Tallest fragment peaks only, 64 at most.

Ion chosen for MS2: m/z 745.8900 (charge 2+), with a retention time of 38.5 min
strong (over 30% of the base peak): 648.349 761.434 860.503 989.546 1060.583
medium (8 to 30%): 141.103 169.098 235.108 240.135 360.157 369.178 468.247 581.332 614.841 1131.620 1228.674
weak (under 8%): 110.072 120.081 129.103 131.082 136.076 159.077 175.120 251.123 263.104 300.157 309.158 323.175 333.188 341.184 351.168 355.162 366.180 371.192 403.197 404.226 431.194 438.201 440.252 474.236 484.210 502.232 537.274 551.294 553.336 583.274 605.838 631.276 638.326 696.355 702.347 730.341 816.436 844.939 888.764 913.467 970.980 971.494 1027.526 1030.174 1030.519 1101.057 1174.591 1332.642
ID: DFPAAEVIPFASAR - confident, 99%
Calculated mass: 1489.7565 Da; Mass error: +6.0 ppm; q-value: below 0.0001; Taxon: Nitratidesulfovibrio vulgaris; Measured neutral mass: 1489.765 Da
Peaks accounted for: 175.120 = y1; 333.188 = y3; 404.226 = y4; 551.294 = y5; 648.349 = y6; 761.434 = y7; 860.503 = y8; 989.546 = y9; 1060.583 = y10; 1131.620 = y11; 1228.674 = y12; 614.841 = y12++; 263.104 = b2; 360.157 = b3; 431.194 = b4; 502.232 = b5; 631.276 = b6; 730.341 = b7; 605.838 = y12-H2O++; 235.108 = a2; 403.197 = a4; 474.236 = a5; 702.347 = a7; 131.082 = internal-AS-CO; 141.103 = internal-PA-CO; 159.077 = internal-AS; 169.098 = internal-PA; 240.135 = internal-PAA; 300.157 = internal-AEV; 369.178 = internal-PAAE; 371.192 = internal-AAEV; 468.247 = internal-PAAEV; 581.332 = internal-PAAEVI; 120.081 = imm. F

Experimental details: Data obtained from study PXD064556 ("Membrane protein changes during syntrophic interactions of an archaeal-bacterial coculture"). The study's record names Nitratidesulfovibrio vulgaris str. Hildenborough and Methanococcus maripaludis S2. Protease: trypsin. For these measurements the instrument was Orbitrap Exploris 480 and fragmentation was done by HCD.